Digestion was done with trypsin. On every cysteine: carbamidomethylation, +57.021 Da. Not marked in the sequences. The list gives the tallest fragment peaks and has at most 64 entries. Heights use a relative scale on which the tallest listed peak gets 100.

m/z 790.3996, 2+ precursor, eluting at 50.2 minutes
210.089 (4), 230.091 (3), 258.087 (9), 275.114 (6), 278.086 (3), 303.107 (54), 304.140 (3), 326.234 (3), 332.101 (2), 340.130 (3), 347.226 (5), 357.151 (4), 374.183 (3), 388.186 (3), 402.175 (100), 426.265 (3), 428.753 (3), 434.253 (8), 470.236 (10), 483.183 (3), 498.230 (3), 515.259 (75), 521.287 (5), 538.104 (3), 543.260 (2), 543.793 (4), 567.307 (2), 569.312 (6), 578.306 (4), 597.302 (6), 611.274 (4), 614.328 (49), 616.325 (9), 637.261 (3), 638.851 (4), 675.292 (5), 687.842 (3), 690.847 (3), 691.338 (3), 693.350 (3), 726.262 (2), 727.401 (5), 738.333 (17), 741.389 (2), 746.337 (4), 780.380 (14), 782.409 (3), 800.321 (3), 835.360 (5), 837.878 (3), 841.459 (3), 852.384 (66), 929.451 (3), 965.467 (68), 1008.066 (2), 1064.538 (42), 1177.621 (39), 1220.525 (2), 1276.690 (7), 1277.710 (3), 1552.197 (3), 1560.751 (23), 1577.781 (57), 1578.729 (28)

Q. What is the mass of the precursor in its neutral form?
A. 1578.785 Da, i.e. (m/z − 1.00728) × 2.

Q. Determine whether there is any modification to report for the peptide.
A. Yes, this peptide has acetylation on the N-terminus and oxidation on M1.

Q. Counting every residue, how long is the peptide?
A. Residue count: 14.

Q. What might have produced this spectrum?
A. [Acetyl]-M[Oxidation]NVLVINCGSSSLK
P(correct): 90%

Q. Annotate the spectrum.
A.
ion	m/z
y3	347.23
y4	434.25
y5	521.29
y6	578.31
y7	738.33
y8	852.38
y9	965.47
y10	1064.54
y11	1177.62
y12	1276.69
y12²⁺	638.85
y8-NH3	835.36
b4-H2O	498.23
b5-H2O	597.30
internal-NCG	332.10

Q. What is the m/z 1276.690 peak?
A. m/z 1276.690 is due to y12, that is, the last 12 residues (VLVINCGSSSLK), charge 1+.

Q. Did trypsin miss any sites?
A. There are none.